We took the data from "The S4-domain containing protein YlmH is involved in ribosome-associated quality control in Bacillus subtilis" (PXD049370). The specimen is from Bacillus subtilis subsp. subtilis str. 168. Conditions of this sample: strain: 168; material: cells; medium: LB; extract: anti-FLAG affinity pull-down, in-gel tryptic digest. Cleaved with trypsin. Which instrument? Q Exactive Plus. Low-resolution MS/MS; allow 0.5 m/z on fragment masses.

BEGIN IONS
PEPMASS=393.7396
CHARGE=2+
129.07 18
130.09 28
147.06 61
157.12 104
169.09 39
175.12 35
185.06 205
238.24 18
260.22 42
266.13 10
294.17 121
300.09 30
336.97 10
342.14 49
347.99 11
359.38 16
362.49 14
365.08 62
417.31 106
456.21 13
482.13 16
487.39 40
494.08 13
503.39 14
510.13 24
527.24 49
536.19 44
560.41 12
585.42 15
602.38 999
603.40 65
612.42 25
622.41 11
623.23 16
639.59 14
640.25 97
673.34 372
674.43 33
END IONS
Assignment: LADQVLK [99%]
Elemental formula: C35H63N9O11
Mass error: -0.1 ppm
Bond coverage: 5 of 6
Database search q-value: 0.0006
Neutral mass: 785.465 Da
Residues the ladder does not order: Q4-V5
Peak annotations:
147.06 → y1 +K
260.22 → y2 +L
487.39 → y4 +QV
602.38 → y5 +D
673.34 → y6 +A
185.06 → b2 +LA
300.09 → b3 +D
527.24 → b5 +QV
640.25 → b6 +L
130.09 → y1-17
342.14 → y3-17
510.13 → b5-17
157.12 → a2
612.42 → a6
603.40 → y5 M+1
674.43 → y6 M+1